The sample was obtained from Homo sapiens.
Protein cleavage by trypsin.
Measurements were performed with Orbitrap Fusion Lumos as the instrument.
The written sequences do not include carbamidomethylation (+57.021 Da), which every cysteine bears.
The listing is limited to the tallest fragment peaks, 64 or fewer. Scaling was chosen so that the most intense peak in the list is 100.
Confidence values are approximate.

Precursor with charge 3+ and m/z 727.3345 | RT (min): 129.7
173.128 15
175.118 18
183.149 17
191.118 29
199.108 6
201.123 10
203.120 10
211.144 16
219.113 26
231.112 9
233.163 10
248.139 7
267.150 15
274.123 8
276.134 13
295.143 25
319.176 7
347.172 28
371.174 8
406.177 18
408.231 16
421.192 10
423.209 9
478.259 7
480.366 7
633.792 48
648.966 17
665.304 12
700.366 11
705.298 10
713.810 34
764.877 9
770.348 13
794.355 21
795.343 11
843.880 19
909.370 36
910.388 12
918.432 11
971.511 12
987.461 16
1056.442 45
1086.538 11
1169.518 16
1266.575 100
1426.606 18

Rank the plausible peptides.
FAQFFLCPLFDESCKDR
Posterior probability: 0.99
Alternatives: none

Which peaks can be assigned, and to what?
[(1266.575, "y10"), (633.792, "y10(2+)"), (1056.442, "y8"), (909.370, "y7"), (713.810, "y11(2+)"), (191.118, "a2"), (347.172, "b3"), (219.113, "b2"), (295.143, "internal FF"), (794.355, "y6"), (843.880, "y13(2+)"), (1426.606, "y11"), (175.118, "y1"), (183.149, "internal PL-CO"), (1169.518, "y9"), (408.231, "internal FFL"), (211.144, "internal PL"), (267.150, "internal FF-CO"), (770.348, "y12(2+)"), (276.134, "internal QF"), (665.304, "y5"), (421.192, "internal FLC"), (705.298, "y11-NH3(2+)"), (274.123, "internal LC"), (371.174, "internal LCP"), (319.176, "a3"), (248.139, "internal QF-CO")]

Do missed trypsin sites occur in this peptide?
1 (after K15).